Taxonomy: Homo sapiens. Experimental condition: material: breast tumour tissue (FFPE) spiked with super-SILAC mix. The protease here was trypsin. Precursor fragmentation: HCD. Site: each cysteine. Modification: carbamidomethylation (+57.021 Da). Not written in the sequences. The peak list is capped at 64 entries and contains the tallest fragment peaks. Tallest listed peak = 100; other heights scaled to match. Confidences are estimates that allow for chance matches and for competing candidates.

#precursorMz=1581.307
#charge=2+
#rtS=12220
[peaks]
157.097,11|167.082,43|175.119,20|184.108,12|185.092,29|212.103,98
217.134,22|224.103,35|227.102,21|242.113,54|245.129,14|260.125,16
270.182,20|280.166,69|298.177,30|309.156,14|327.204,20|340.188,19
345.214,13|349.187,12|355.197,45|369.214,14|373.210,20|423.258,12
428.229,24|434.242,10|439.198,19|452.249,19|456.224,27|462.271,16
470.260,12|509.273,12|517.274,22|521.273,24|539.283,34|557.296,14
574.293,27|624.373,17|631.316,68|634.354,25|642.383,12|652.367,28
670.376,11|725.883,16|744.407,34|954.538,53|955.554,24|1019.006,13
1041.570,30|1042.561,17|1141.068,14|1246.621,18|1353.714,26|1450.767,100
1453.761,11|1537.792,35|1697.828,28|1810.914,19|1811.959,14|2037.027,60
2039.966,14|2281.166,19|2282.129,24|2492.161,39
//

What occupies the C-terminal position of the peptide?
R, that is, arginine.

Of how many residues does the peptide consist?
It contains 31 residues.

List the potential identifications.
ATSLPSIPNPFPELCSPPSQSPILGGPSSAR [very strong]

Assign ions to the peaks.
175.119: y1, 517.274: y5, 574.293: y6, 631.316: y7, 744.407: y8, 954.538: y10, 1041.570: y11, 1353.714: y14, 1450.767: y15, 725.883: y15++, 1537.792: y16, 1697.828: y17, 1810.914: y18, 2037.027: y20, 1019.006: y20++, 2281.166: y22, 1141.068: y22++, 1246.621: y24++, 260.125: b3, 373.210: b4, 470.260: b5, 557.296: b6, 670.376: b7, 242.113: b3-H2O, 355.197: b4-H2O, 452.249: b5-H2O, 539.283: b6-H2O, 652.367: b7-H2O, 345.214: a4, 642.383: a7, 157.097: PS-CO internal, 167.082: PS-H2O internal, 184.108: PN-CO internal, 185.092: PS internal, 212.103: PN internal, 217.134: PF-CO internal, 227.102: PE internal, 245.129: PF internal, 280.166: SLP-H2O internal, 298.177: SLP internal, 309.156: PNP internal, 340.188: PEL internal, 456.224: PNPF internal, 509.273: PSIPN internal

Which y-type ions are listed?
y1, y5, y6, y7, y8, y10, y11, y14, y15, y16, y17, y18, y20, y22 and y24.

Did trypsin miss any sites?
No site was missed.